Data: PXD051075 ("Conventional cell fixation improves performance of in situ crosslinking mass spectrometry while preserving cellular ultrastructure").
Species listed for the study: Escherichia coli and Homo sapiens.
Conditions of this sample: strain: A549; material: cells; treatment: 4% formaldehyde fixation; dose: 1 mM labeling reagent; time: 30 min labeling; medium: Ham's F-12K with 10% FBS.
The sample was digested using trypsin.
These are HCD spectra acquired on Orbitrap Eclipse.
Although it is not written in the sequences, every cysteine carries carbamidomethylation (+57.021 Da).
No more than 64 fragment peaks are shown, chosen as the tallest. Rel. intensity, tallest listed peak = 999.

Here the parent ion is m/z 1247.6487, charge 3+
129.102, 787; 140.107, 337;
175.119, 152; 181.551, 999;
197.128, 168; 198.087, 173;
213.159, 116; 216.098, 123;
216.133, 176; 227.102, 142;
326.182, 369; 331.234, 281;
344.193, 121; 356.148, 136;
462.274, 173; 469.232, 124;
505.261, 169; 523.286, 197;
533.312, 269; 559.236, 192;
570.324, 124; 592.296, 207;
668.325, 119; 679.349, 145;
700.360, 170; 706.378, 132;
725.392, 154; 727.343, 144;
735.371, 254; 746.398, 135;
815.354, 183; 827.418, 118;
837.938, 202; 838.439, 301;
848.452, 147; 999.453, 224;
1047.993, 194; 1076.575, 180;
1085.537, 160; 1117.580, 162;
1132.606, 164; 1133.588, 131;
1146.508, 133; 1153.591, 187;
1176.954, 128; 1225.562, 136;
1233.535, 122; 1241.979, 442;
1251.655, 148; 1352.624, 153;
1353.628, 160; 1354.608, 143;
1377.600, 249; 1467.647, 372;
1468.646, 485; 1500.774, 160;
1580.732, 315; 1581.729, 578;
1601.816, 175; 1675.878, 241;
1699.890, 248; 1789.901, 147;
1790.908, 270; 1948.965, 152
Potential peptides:
1) QSKPVTTPEEIAQVATISAN[Deamidated]GDKEIGNIISDAMK[Propionyl]K [30%]
2) QSKPVTTPEEIAQVATISANGDKEIGN[Deamidated]IISDAMK[Propionyl]K [10%]
Annotated peaks under the best match: 331.234 [y2]; 462.274 [y3]; 533.312 [y4]; 735.371 [y6]; 848.452 [y7]; 1132.606 [y10]; 837.938 [y15(2+)]; 1789.901 [y16]; 216.098 [b2]; 344.193 [b3]; 129.102 [y1-H2O]; 679.349 [y12-NH3(2+)]; 198.087 [b2-H2O]; 326.182 [b3-H2O]; 523.286 [b5-NH3]; 1241.979 [precursor-NH3(3+)]; 356.148 [internal PEE]; 469.232 [internal PEEI]; 668.325 [internal PEEIAQ]; 838.439 [y15(2+)+i]; 1790.908 [y16+i]